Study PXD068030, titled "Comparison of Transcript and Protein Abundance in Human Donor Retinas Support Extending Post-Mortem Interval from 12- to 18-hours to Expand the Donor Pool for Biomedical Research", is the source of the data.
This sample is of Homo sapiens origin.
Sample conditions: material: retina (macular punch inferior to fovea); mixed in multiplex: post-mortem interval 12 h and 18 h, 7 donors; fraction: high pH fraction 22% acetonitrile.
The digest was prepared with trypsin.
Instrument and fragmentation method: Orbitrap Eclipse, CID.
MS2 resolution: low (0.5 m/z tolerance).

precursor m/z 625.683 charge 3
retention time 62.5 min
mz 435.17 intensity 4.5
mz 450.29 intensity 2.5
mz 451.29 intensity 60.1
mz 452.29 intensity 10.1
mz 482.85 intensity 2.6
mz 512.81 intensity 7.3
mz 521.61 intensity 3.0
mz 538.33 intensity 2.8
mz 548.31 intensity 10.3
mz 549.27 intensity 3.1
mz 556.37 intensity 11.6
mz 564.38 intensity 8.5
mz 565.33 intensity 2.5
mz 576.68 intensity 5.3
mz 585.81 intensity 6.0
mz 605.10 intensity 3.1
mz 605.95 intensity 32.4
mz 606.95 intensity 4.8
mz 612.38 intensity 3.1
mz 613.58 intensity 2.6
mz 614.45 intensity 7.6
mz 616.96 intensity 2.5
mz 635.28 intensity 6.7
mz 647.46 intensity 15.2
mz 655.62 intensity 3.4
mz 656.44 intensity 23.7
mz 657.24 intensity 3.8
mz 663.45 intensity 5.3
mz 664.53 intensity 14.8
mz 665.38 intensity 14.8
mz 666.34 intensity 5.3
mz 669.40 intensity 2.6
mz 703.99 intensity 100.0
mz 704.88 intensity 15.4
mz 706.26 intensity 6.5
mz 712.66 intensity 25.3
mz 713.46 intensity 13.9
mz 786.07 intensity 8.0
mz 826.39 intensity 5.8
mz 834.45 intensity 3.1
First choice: (+304.21)-EDVLFGFTNFLLR [90%]
Matched intensity: 4%
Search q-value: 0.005
Source protein: Protein furry homolog (FRY, Q5TBA9)
Residues: 660-672
Order taken from the database: E1-V3, L4-N9, F10-R13
Peak assignments: 548.31 y4+; 614.45 y10++